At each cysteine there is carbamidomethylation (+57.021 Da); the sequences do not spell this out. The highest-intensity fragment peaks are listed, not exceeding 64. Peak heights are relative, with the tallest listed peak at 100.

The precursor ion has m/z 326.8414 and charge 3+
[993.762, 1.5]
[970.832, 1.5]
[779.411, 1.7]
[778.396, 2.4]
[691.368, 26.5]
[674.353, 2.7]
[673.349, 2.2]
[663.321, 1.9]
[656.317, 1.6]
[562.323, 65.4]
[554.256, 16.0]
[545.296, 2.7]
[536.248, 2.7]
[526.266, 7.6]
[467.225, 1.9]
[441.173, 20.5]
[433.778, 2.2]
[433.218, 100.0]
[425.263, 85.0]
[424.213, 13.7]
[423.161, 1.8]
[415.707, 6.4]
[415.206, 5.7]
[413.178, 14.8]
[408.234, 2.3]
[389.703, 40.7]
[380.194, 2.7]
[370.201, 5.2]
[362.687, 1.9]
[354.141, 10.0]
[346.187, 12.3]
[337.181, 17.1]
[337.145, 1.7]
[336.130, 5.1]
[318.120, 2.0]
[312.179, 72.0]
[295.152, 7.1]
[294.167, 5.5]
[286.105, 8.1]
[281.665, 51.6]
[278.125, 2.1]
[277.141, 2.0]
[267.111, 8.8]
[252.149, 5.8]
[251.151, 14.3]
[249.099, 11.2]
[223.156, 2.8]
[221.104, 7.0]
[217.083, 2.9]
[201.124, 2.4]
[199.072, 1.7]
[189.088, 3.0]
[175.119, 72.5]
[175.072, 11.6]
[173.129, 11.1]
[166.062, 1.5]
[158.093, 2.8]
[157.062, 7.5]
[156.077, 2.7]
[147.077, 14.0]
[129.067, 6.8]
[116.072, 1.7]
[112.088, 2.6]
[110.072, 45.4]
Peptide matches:
1. ISSEHLHR, probability 0.99
Elemental formula: C41H67N15O13
Mass error: -1.9 ppm
Backbone bonds with an ion: 7 of 7
Protein: Fibronectin type 3 and ankyrin repeat domains protein 1 (FANK1, Q8TC84)
Precursor neutral mass: 977.502 Da
Order taken from the database: none
Ion assignments:
433.218,y7++
425.263,y3
175.119,y1
312.179,y2
562.323,y4
281.665,y4++
110.072,Imm-H
389.703,y6++
691.368,y5
441.173,internal SSEH
337.181,y5-H2O++
554.256,b5
251.151,internal HL
147.077,internal SS-CO
424.213,y7-H2O++
346.187,y5++
175.072,internal SS
249.099,internal EH-H2O
173.129,a2
354.141,internal SEH
267.111,internal EH
526.266,a5
157.062,internal SS-H2O
295.152,y2-NH3
294.167,y2-H2O
336.130,internal SEH-H2O
189.088,internal SE-CO
217.083,internal SE
158.093,y1-NH3
223.156,internal HL-CO
536.248,b5-H2O
545.296,y4-NH3
380.194,internal EHL
112.088,Imm-R-NH3
201.124,b2
778.396,y6
408.234,y3-NH3
673.349,y5-H2O
467.225,internal SEHL
199.072,internal SE-H2O

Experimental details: Organism: Homo sapiens. Spectra were acquired by HCD fragmentation.